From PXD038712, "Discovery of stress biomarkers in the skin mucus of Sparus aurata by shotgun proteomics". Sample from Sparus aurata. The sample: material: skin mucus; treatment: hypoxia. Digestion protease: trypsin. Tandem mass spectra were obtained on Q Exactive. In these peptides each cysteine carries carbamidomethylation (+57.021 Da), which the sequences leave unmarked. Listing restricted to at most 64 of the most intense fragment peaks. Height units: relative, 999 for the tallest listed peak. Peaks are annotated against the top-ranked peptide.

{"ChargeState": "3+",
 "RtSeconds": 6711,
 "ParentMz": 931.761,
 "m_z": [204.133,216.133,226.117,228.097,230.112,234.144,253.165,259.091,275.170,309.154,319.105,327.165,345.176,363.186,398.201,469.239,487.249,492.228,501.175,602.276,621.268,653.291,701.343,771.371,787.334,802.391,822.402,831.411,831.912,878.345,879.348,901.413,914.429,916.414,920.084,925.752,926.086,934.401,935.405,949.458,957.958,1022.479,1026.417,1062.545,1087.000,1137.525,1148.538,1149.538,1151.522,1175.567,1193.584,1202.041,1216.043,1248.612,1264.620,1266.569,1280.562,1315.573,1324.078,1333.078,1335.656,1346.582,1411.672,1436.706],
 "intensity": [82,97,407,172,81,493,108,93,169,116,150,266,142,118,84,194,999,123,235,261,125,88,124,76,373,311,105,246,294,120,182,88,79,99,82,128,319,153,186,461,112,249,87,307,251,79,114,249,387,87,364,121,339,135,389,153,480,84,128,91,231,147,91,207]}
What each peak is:
mz,ion
234.144,y2 +SK
363.186,y3 +E
492.228,y4 +E
621.268,y5 +E
879.348,y7 +EE
916.414,b7
771.371,b12++
901.413,b14++ +EM
957.958,b15++ +L
1022.479,b16++ +E
1087.000,b17++ +E
1151.522,b18++ +E
1216.043,b19++ +E
1280.562,b20++ +E
1324.078,b21++ +S
216.133,y2-H2O
345.176,y3-H2O
253.165,b2-NH3
1315.573,b21-NH3++
925.752,prec-H2O+++
926.086,prec-NH3+++
Likeliest peptide: LRQMEEEQNNLREMLEEEEESK
Chance of being right: 90%
PTMs: none
Elemental formula: C112H185N33O46S2
Calculated monoisotopic mass: 2792.2593 Da
Cleavages seen: 10 of 21
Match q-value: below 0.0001
Species: Sparus aurata
Measured neutral mass: 2792.261 Da